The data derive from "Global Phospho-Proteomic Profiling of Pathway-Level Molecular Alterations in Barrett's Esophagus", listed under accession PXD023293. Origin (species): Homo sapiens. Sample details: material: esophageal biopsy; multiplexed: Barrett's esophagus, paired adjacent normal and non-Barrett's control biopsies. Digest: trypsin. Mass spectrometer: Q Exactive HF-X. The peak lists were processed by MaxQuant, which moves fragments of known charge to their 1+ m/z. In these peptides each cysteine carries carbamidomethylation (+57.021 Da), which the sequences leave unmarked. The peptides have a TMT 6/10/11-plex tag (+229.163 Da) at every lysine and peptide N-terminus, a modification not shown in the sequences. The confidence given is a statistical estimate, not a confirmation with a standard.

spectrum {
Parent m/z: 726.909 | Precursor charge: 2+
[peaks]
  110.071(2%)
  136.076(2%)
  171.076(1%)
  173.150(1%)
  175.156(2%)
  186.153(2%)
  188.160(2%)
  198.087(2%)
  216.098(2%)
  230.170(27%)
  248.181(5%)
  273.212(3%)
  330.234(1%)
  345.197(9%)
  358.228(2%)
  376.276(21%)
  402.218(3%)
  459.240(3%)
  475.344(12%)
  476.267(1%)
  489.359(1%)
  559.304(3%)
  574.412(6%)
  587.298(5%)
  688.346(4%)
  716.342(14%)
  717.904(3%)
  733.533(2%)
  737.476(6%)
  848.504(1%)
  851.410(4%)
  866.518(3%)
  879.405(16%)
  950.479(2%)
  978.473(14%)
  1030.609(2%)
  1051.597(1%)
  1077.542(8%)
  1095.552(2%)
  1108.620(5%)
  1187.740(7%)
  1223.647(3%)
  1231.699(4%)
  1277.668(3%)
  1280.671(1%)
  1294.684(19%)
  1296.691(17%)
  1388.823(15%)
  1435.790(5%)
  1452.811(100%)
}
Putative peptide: DGGQEYVVK
Match probability: 0.99
Calculated monoisotopic mass: 1451.8026 Da; Matched intensity: 72%; Bond coverage: 8 of 8; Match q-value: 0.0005; Organism: Homo sapiens; Observed mass: 1451.803 Da; Stretches of unproven order: none
Peak assignments: Imm-Y = 136.08, intact tag = 230.17, b1+ = 345.20, y1+ = 376.28, b2+ = 402.22, b3+ = 459.24, y2+ = 475.34, a4+ = 559.30, y3+ = 574.41, b4+ = 587.30, a5+ = 688.35, b5+ = 716.34, precursor-H2O++ = 717.90, y4+ = 737.48, y5-H2O+ = 848.50, a6+ = 851.41, y5+ = 866.52, b6+ = 879.41, a7+ = 950.48, b7+ = 978.47, y7+ = 1051.60, b8+ = 1077.54, y8+ = 1108.62, precursor+ = 1452.81